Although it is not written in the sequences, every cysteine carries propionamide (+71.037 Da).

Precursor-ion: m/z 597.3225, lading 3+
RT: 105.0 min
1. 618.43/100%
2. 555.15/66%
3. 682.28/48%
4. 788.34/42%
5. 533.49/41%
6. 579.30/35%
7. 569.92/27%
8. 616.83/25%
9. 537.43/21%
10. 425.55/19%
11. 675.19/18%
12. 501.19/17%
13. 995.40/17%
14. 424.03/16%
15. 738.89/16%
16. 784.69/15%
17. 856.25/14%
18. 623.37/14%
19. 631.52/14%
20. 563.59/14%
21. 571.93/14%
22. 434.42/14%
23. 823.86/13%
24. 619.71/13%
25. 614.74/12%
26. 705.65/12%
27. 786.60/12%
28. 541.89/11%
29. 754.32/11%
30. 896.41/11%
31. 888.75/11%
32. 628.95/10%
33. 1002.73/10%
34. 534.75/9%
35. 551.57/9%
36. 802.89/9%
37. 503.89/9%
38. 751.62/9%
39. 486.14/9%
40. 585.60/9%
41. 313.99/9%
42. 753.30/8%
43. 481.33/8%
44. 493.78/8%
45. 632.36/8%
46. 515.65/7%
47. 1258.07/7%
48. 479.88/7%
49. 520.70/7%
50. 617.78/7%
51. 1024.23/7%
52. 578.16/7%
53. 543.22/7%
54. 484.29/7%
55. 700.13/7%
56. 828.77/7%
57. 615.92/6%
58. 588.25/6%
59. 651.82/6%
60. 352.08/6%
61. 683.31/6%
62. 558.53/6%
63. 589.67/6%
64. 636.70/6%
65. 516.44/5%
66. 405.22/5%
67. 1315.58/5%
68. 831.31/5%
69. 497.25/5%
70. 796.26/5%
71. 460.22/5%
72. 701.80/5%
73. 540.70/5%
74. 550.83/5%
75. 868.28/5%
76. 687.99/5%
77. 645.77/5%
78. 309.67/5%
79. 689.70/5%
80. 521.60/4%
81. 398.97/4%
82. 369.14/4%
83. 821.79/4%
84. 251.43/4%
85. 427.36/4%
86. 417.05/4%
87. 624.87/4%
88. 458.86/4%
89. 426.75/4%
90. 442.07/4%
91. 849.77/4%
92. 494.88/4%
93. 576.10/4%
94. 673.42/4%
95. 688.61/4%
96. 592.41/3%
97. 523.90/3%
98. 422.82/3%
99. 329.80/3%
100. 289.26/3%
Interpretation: ITVIGAGPGGYEAAIMAAK
Est. probability: 99%
Modifications: none
Molecular formula: C80H132N20O24S
Calculated monoisotopic mass: 1788.9444 Da
Mass error: +0.7 ppm
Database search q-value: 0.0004
From protein: Dihydrolipoyl dehydrogenase (lpdA, A0A4P9CBA1)
Taxon: Eubacterium maltosivorans
Order not fixed by the main ion series: I1-T2, G5-A6, G7-Y11, I15-M16, A17-K19
Labelled peaks:
| m/z | ion |
|---|---|
| 289.26 | y3 |
| 533.49 | y5 |
| 675.19 | y7 |
| 618.43 | y13++ |
| 682.28 | y15++ |
| 738.89 | y16++ |
| 788.34 | y17++ |
| 427.36 | b4 |
| 555.15 | b6 |
| 493.78 | b11++ |
| 751.62 | b16++ |
| 503.89 | y10-H2O++ |
| 537.43 | b6-H2O |

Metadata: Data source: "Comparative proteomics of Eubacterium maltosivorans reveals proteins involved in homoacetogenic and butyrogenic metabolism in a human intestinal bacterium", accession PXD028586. The biological material was derived from Eubacterium maltosivorans. Digested with trypsin. These are CID spectra acquired on LTQ Orbitrap. Fragment masses are of low resolution, good to about 0.5 m/z.